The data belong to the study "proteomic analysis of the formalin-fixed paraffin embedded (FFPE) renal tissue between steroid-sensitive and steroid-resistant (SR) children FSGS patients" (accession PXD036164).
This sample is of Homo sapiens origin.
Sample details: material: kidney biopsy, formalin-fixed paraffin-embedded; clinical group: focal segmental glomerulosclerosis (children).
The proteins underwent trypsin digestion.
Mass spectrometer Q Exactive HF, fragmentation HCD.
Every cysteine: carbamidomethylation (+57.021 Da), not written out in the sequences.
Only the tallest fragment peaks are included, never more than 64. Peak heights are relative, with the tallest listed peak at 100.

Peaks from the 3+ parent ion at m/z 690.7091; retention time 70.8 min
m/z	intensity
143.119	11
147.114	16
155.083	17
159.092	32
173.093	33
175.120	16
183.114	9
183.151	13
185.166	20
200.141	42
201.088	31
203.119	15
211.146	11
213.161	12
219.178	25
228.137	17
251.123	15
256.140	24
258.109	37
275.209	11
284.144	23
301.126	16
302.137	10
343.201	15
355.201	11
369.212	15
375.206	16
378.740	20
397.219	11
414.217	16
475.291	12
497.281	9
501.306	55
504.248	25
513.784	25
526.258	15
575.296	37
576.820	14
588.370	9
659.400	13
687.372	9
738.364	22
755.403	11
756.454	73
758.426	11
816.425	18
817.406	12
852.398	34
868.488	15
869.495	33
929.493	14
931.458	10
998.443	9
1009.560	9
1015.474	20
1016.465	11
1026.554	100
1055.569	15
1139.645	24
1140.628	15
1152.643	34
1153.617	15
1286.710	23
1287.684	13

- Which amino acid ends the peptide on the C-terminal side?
  Lysine, K.

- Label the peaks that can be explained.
  147.114 y1 +K; 275.209 y2 +K; 501.306 y4 +PE; 687.372 y6 +AD; 816.425 y7 +E; 929.493 y8 +L; 1026.554 y9 +P; 513.784 y9++; 1139.645 y10 +L; 1286.710 y11 +F; 201.088 b2 +AE; 258.109 b3 +G; 931.458 b8; 173.093 a2; 355.201 internal PEK; 375.206 internal NLF; 414.217 internal LWN; 526.258 internal PLEAD; 159.092 immonium W

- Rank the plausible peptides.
  AEGLWNLFLPLEADPEKK, confident

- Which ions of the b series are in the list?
  b2, b3 and b8.